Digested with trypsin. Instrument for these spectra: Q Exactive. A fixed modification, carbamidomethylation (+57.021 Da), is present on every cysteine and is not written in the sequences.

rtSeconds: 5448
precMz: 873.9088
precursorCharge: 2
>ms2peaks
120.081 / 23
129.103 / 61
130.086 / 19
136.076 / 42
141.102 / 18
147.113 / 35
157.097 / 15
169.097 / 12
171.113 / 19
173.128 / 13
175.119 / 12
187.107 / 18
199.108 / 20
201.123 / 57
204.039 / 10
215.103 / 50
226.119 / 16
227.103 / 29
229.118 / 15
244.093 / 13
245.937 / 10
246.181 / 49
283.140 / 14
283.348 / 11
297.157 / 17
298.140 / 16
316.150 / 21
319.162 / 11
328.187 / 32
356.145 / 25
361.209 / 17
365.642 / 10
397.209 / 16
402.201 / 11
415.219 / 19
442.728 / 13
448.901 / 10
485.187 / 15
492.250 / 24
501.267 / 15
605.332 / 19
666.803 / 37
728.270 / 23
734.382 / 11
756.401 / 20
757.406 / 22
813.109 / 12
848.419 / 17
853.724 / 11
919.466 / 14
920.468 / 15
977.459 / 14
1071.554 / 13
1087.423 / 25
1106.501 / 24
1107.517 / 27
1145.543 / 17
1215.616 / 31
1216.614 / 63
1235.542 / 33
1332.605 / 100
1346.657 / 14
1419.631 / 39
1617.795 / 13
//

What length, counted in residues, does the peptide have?
15 amino acid residues.

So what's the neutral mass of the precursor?
Take the m/z, subtract 1.00728, multiply what remains by 2, and you get 1745.803 Da.

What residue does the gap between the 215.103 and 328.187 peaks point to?
The gap amounts to 113.084; the matching residue is leucine or isoleucine (L/I) at residue mass 113.084.

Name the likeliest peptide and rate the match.
VDISPEEENELMDVK 0.99

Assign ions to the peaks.
m/z 1332.605: y11
m/z 129.103: y1-H2O
m/z 215.103: b2
m/z 246.181: y2
m/z 1419.631: y12
m/z 666.803: y11(2+)
m/z 147.113: y1
m/z 1235.542: y10
m/z 328.187: b3
m/z 356.145: internal-PEE
m/z 1106.501: y9
m/z 492.250: y4
m/z 728.270: internal-PEEENE
m/z 316.150: internal-DIS
m/z 130.086: y1-NH3
m/z 415.219: b4
m/z 605.332: y5
m/z 187.107: a2
m/z 361.209: y3
m/z 848.419: y7
m/z 298.140: internal-DIS-H2O
m/z 397.209: b4-H2O
m/z 485.187: internal-PEEE
m/z 977.459: y8
m/z 734.382: y6

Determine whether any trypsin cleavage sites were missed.
Missed sites: 0.

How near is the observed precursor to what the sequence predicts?
The theoretical m/z is 873.9087, which gives an error of +0.1 ppm.

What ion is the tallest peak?
The signal at m/z 1332.605 is annotated y11: the last 11 residues (PEEENELMDVK), charge 1+.